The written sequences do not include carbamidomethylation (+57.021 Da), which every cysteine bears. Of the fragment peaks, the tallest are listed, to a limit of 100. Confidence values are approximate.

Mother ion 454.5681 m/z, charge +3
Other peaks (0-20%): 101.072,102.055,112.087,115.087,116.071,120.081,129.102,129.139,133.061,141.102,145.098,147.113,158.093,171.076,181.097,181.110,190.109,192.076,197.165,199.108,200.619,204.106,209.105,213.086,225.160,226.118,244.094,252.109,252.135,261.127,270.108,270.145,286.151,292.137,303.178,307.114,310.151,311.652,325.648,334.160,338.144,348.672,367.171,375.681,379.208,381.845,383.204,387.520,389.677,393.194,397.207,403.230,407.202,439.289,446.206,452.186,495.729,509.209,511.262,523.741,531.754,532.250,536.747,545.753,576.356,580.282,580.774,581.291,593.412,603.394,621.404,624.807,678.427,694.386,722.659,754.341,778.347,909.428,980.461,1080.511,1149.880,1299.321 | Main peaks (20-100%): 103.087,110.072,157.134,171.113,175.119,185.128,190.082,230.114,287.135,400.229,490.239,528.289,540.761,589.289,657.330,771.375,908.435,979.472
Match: IAPTAHNEQPQR
Reliability: 99%
Modifications: none
Molecular formula: C57H92N20O19
Precursor mass error: -1.7 ppm
Backbone bonds with an ion: 11 of 11
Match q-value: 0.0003
Measured neutral mass: 1360.682 Da
Order taken from the database: none
Fragment annotation: immonium Q (101.072) | immonium E (102.055) | immonium H (110.072) | immonium R-17 (112.087) | a2 (157.134) | y1-17 (158.093) | int. PT-28 (171.113) | y1 (175.119) | int. PT-18 (181.097) | int. AH-28 (181.110) | b2 (185.128) | int. PT (199.108) | y3^2 (200.619) | int. AH (209.105) | int. QP (226.118) | int. NE (244.094) | int. HN (252.109) | int. APT-18 (252.135) | int. APT (270.145) | y2-17 (286.151) | y2 (303.178) | int. TAH (310.151) | y3-17 (383.204) | y10^3 (393.194) | y3 (400.229) | int. PTAH (407.202) | y7-17^2 (446.206) | int. AHNE (452.186) | y8^2 (490.239) | int. HNEQ (509.209) | y4-17 (511.262) | y4 (528.289) | y9-18^2 (531.754) | y9-17^2 (532.250) | y9^2 (540.761) | y10-18^2 (580.282) | y10-17^2 (580.774) | y10^2 (589.289) | y11^2 (624.807) | y5 (657.330) | y6-17 (754.341) | y6 (771.375) | y7 (908.435) | y8 (979.472) | y9 (1080.511)

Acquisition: Enzymatic digestion was performed using trypsin. Fragmentation: HCD; instrument: Q Exactive HF.